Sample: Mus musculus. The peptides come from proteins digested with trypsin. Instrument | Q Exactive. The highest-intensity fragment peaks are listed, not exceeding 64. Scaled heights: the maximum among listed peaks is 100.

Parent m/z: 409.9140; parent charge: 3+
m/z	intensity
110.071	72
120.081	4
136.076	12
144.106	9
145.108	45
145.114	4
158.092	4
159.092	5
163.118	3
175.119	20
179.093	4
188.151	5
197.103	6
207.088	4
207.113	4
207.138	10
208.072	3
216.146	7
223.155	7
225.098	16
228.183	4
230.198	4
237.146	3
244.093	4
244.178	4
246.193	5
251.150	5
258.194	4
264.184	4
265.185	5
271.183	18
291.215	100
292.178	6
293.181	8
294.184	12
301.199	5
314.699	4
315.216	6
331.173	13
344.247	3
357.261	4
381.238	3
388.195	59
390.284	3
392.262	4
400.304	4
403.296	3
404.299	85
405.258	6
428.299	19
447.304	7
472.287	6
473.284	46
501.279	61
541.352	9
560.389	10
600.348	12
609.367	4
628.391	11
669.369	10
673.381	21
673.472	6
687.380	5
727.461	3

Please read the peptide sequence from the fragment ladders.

The precursor ion (m/z 409.9140, charge 3+) has a neutral mass of 1226.720 Da.

y-ion series, C-terminus onward, starting at 19.018 (water plus a proton):
y1 291.215: +272.197 = K(+144.10)
y2 404.299: +113.084 = L/I
y4 628.391: +224.092 = possibly H + S
y5 727.461: +99.070 = V
MH+ - last y ion: 500.27 = a gap, left open

Reading from the N-terminal end, the b series starts at a proton (1.007):
b1 216.146: +215.139 = A with the terminal +144.10
b2 331.173: +115.027 = D
b3 388.195: +57.022 = G
b4 501.279: +113.084 = L/I
b5 600.348: +99.069 = V
b6 687.380: +87.032 = S
Taking water and the last b ion from MH+ leaves 522.34 = a gap, left open

b 687.380 plus y 404.299 differs from the neutral mass plus two protons by 137.06 = H

The sequence assigned to this spectrum is (itraq4)-ADGIVSHLK(itraq4), and its computed mass is 1226.723 Da. Note that the steps do not separate L from I.

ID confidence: confident
Peak annotations: 291.22 y1; 404.30 y2; 110.07 Imm-H; 501.28 b4; 388.20 b3; 473.28 a4; 145.11 tag ion; 271.18 y3(2+); 225.10 internal-SH; 331.17 b2; 600.35 b5; 628.39 y4; 669.37 b6-H2O; 216.15 b1; 223.16 internal-HL-CO; 197.10 internal-SH-CO; 251.15 internal-HL; 687.38 b6; 188.15 a1; 314.70 y4(2+); 207.09 internal-SH-H2O; 727.46 y5